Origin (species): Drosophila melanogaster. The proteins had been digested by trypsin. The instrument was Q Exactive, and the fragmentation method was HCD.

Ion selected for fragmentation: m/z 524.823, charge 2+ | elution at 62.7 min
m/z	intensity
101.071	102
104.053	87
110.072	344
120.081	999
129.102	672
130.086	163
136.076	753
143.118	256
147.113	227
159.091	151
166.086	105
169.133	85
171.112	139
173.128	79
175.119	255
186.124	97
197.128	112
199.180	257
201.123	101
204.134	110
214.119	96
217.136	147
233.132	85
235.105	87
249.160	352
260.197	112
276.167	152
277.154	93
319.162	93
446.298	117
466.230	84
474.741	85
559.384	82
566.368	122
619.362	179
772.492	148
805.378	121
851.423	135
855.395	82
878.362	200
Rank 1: LYNVISVLK (near certain, 99%)
PTMs: none
Chemical formula: C50H85N11O13
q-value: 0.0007
Protein match: Protein mahjong (mahj, Q9W2F2)
Position in protein: 548-556
Neutral mass: 1047.631 Da
Stretches of unproven order: L1-Y2, N3-V4, S6-V7
What each peak is: 129.102 y1-H2O, 130.086 y1-NH3, 136.076 imm Y, 147.113 y1, 249.160 a2, 260.197 y2, 277.154 b2, 446.298 y4, 559.384 y5, 772.492 y7